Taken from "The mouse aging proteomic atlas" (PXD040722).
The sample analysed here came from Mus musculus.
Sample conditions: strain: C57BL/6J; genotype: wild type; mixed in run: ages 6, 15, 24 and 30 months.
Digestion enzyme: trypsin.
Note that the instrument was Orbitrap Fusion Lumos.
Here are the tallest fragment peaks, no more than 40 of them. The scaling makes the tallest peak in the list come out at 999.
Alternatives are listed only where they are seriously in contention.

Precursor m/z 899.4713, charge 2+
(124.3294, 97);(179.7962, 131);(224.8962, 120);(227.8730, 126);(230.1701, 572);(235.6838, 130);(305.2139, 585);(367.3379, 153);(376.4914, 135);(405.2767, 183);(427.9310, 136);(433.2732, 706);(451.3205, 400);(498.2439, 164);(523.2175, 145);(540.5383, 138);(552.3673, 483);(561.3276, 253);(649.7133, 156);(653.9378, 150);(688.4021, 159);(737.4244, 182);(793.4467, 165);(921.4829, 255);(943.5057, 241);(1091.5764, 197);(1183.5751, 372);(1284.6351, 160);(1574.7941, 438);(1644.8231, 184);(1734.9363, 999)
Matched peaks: 305.2139 tag ion; 405.2767 a1; 433.2732 b1; 451.3205 y1; 552.3673 y2; 561.3276 b2; 943.5057 y5
Assignment: (tmtpro)-QQM(ox)FEFDTK(tmtpro)
P(correct): 0.99
Molecular formula: C68[13C]14H126N14[15N]4O24S
Monoisotopic mass: 1796.9264 Da
Precursor error: +0.9 ppm
Matched intensity: 34%
Backbone bonds with an ion: 5 of 8
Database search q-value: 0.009
Protein: Ubiquitin carboxyl-terminal hydrolase isozyme L5 (Uchl5, Q9WUP7)
Location: 146-154
Organism: Mus musculus
Measured neutral mass: 1796.928 Da
Order not fixed by the main ion series: M3-F4, E5-D7